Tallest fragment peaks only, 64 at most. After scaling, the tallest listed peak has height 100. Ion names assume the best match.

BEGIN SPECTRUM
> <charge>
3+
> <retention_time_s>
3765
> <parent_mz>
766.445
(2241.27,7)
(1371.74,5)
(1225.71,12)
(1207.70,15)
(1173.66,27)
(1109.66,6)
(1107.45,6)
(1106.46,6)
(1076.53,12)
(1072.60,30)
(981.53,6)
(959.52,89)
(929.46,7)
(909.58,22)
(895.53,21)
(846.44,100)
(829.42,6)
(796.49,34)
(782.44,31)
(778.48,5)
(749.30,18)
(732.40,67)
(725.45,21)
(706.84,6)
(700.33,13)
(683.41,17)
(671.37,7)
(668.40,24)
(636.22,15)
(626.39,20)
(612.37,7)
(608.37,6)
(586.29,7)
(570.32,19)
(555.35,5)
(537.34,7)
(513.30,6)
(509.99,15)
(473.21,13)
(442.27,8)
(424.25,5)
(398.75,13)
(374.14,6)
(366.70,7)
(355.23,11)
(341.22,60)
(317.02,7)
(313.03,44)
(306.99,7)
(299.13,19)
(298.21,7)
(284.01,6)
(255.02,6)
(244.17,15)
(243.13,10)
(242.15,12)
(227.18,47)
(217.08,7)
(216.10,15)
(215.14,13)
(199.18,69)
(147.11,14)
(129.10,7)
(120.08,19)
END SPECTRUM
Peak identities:
y1 +K	147.11
y6	732.40
y6++	366.70
y7 +N	846.44
y8 +I	959.52
y9 +L	1072.60
y10 +T	1173.66
b2 +LL	227.18
b3 +A	298.21
b4 +G	355.23
b5 +S	442.27
b6 +L	555.35
b7 +A	626.39
b8 +V	725.45
b9 +A	796.49
b10 +I	909.58
b13 +SQT	1225.71
y1-H2O	129.10
y6-CH4SO	668.40
y7-CH4SO	782.44
y8-CH4SO	895.53
y10-CH4SO	1109.66
b5-H2O	424.25
b6-H2O	537.34
b9-H2O	778.48
b13-H2O	1207.70
a2	199.18
internal-TL	215.14
internal-SQ	216.10
internal-LAG	242.15
internal-LIN	341.22
internal-PM[Oxidation]E	374.14
internal-PM[Oxidation]EV	473.21
internal-PM[Oxidation]EVL	586.29
ID: LLAGSLAVAISQTLINPM[Oxidation]EVLK
Match confidence: 99%
Formula: C103H181N25O31S
Theoretical neutral mass: 2296.3076 Da
Matched intensity: 71%
Precursor neutral mass: 2296.313 Da
Residues the ladder does not order: S11-Q12, P17-L21

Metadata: Derived from Homo sapiens. Cleaved with trypsin. Tandem mass spectra were obtained by HCD.